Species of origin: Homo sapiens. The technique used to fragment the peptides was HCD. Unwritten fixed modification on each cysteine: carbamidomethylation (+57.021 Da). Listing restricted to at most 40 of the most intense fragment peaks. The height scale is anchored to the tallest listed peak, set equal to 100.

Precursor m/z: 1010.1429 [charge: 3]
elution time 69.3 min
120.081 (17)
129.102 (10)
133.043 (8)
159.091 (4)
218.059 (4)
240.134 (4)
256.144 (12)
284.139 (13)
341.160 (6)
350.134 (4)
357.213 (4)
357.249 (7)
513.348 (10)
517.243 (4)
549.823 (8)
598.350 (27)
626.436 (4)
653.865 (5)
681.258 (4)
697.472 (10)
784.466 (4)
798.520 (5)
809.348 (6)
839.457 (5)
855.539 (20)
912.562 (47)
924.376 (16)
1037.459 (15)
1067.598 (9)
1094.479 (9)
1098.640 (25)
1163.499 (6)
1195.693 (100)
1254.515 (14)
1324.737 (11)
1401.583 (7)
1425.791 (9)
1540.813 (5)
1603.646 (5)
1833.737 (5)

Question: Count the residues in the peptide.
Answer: 26 residues long.

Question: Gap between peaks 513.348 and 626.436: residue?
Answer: The separation is 113.088, consistent with leucine or isoleucine (L/I) at residue mass 113.084.

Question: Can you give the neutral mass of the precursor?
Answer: The calculation (m/z − 1.00728) × 3 returns 3027.407 Da.

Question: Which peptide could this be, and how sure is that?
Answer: KEVCYEDLGCFSDTEPWGGTAIRPLK
Confidence in the match: near certain, 99%

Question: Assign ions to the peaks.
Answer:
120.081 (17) Imm-F
129.102 (10) y1-H2O
133.043 (8) Imm-C(cam)
159.091 (4) Imm-W
218.059 (4) internal GC
240.134 (4) b2-H2O
256.144 (12) internal PW-CO
284.139 (13) internal PW
341.160 (6) internal PWG
350.134 (4) internal FSD
357.213 (4) b3
357.249 (7) y3
513.348 (10) y4
517.243 (4) b4
549.823 (8) y10^2
598.350 (27) y11^2
626.436 (4) y5
653.865 (5) y12-H2O^2
681.258 (4) ?
697.472 (10) y6
784.466 (4) ?
798.520 (5) y7
809.348 (6) b6
839.457 (5) ?
855.539 (20) y8
912.562 (47) y9
924.376 (16) b7
1037.459 (15) b8
1067.598 (9) ?
1094.479 (9) b9
1098.640 (25) y10
1163.499 (6) ?
1195.693 (100) y11
1254.515 (14) b10
1324.737 (11) y12
1401.583 (7) b11
1425.791 (9) y13
1540.813 (5) y14
1603.646 (5) b13
1833.737 (5) b15

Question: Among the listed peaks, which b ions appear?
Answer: b3, b4, b6, b7, b8, b9, b10, b11, b13 and b15.